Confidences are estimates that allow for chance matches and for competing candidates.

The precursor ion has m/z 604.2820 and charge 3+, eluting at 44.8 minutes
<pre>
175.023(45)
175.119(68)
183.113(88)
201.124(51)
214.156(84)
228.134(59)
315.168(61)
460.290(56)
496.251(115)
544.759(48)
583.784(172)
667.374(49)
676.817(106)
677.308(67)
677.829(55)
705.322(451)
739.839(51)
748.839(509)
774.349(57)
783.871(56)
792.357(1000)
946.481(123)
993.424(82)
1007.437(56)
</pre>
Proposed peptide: GGISSGGEGVQDRDSSFR, 90%
PTMs: none; Theoretical neutral mass: 1809.8242 Da; Matched intensity: 80%; Bond coverage: 7 of 17
Identified fragments:
- 175.119: y(1)+
- 183.113: internal-IS-H2O
- 201.124: internal-IS
- 228.134: b(3)+
- 315.168: b(4)+
- 496.251: y(4)+
- 583.784: y(10)++
- 676.817: y(12)++
- 705.322: y(13)++
- 739.839: y(14)-H2O++
- 748.839: y(14)++
- 792.357: y(15)++
- 993.424: y(8)-NH3+

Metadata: Sample source (organism): Mus musculus. Cleavage enzyme: trypsin. Instrument = Orbitrap Exploris 480; fragmentation = HCD.